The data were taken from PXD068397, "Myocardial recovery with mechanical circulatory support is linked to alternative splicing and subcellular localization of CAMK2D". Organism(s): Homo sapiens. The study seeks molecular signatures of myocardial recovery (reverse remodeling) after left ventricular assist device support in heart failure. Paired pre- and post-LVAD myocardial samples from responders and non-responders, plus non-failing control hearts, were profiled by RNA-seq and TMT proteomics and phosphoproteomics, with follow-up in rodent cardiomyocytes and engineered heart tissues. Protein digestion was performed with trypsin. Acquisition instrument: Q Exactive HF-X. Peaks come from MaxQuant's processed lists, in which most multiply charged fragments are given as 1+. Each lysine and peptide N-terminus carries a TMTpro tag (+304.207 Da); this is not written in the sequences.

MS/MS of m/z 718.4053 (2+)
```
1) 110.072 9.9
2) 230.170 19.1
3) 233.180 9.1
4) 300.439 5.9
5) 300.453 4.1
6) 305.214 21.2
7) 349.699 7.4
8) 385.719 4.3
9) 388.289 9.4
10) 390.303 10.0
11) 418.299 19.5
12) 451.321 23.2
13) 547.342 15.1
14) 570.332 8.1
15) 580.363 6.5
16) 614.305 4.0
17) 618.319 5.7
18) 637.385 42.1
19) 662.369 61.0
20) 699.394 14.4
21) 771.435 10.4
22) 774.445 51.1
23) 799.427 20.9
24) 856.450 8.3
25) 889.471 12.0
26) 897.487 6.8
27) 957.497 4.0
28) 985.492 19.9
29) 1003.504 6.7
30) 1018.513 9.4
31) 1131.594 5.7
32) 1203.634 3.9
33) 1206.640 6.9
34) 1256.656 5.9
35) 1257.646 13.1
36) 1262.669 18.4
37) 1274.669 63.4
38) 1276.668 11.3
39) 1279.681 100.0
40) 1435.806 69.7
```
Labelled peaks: imm. H = 110.072; whole tag = 305.214; a1 = 390.303; b1 = 418.299; y1 = 451.321; b2 = 547.342; y2 = 580.363; y3 = 637.385; b3 = 662.369; a4 = 771.435; y4 = 774.445; b4 = 799.427; b5 = 856.450; y5 = 889.471; a6 = 957.497; b6 = 985.492; y6 = 1018.513; precursor = 1435.806
Rank 1: LEDHGEK - 99%
Mods: only the fixed ones | Molecular formula: C50[13C]14H104N12[15N]4O20 | Calculated mass: 1434.7964 Da | Precursor mass error: -0.2 ppm | Explained intensity: 55% | Bonds covered: 6 of 6 | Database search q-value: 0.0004 | Protein match: Ecto-ADP-ribosyltransferase 3 (ART3, Q13508) | Protein's organism: Homo sapiens | Observed mass: 1434.796 Da | Order not fixed by the main ion series: none